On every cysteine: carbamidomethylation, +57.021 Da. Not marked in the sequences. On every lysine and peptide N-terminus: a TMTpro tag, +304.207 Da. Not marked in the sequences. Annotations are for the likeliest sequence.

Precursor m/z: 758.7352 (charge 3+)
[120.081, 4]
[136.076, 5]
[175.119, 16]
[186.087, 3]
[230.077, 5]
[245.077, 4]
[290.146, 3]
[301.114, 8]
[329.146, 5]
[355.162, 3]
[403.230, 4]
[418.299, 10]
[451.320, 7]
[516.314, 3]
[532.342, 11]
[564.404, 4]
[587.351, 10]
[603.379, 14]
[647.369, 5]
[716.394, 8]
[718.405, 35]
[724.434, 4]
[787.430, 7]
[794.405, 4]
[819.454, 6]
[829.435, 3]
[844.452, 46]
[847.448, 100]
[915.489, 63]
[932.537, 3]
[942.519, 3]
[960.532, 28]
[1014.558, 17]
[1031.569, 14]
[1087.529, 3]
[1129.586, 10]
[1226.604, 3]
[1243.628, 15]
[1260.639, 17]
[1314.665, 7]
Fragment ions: 175.119 (y_1+ +R) | 290.146 (y_2+ +D) | 403.230 (y_3+ +L) | 516.314 (y_4+ +L) | 587.351 (y_5+ +A) | 716.394 (y_6+ +E) | 787.430 (y_7+ +A) | 844.452 (y_8+ +G) | 915.489 (y_9+ +A) | 1014.558 (y_10+ +V) | 1129.586 (y_11+ +D) | 1243.628 (y_12+ +N) | 1314.665 (y_13+ +A) | 418.299 (b_1+ +I) | 532.342 (b_2+ +N) | 603.379 (b_3+ +A) | 718.405 (b_4+ +D) | 847.448 (b_5+ +E) | 960.532 (b_6+ +L) | 1031.569 (b_7+ +A) | 1260.639 (b_9+ +ND) | 1226.604 (y_12-NH3+) | 829.435 (b_5-H2O+) | 942.519 (b_6-H2O+) | 819.454 (a_5+) | 932.537 (a_6+) | 186.087 (int. NA) | 230.077 (int. ND) | 245.077 (int. DE) | 301.114 (int. NAD) | 329.146 (int. NDV)
Call: INADELANDVAGAEALLDR (confident, 99%)
Molecular formula: C90[13C]7H161N25[15N]2O35 | Monoisotopic mass: 2273.1824 Da | Error: +0.6 ppm | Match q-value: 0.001 | Termini: one end was not made by the enzyme

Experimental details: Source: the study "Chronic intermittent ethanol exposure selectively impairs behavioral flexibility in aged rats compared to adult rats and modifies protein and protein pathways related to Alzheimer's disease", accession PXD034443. The material is from Rattus norvegicus. Sample details: material: hippocampus; time: young adult (8 weeks old at start); tmt mix: ethanol gavage and water gavage rats; fraction: 14. Peptides were produced with trypsin as the protease. Recorded on Q Exactive HF.